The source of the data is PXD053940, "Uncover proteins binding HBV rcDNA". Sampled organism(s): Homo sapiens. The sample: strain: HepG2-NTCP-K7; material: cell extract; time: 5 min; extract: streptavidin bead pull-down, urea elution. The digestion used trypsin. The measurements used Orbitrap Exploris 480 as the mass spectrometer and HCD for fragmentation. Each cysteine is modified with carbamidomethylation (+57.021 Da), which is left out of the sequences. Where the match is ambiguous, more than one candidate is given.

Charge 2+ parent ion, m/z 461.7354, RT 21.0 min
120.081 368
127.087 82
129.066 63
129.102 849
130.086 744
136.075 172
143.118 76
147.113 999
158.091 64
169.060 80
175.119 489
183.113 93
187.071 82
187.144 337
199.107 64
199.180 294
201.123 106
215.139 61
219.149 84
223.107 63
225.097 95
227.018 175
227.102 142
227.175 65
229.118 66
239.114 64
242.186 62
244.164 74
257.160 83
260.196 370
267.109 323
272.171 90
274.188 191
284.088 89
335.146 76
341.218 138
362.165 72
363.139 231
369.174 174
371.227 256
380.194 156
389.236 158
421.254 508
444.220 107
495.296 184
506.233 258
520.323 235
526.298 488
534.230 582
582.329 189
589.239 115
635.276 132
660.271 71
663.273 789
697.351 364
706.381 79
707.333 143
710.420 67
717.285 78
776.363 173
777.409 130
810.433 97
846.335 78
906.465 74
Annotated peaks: 147.113: y1 +K, 260.196: y2 +L, 389.236: y3 +E, 526.298: y4 +H, 169.060: b2 +(-17.03)-QG, 284.088: b3 +D, 534.230: b5 +IH, 663.273: b6 +E, 776.363: b7 +L, 129.102: y1-H2O, 130.086: y1-NH3, 242.186: y2-H2O, 371.227: y3-H2O, 506.233: a5, 635.276: a6, 380.194: IHE internal
Putative peptide: (-17.03)-QGDIHELK, probability 0.99
Modifications: cyclisation to pyroglutamate on the N-terminus
Precursor error: +0.7 ppm
Matched intensity: 47%
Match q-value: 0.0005
Protein: Keratin, type I cytoskeletal 23 (KRT23, Q9C075)
Position in protein: 284-291
Protein's organism: Homo sapiens
Precursor neutral mass: 921.456 Da
Probably mixed in: LLDSPGPPK (2+), giving 227.175: b2, 244.164: y2, 341.218: y3, 495.296: y5, 697.351: y7, 777.409: b8, 810.433: y8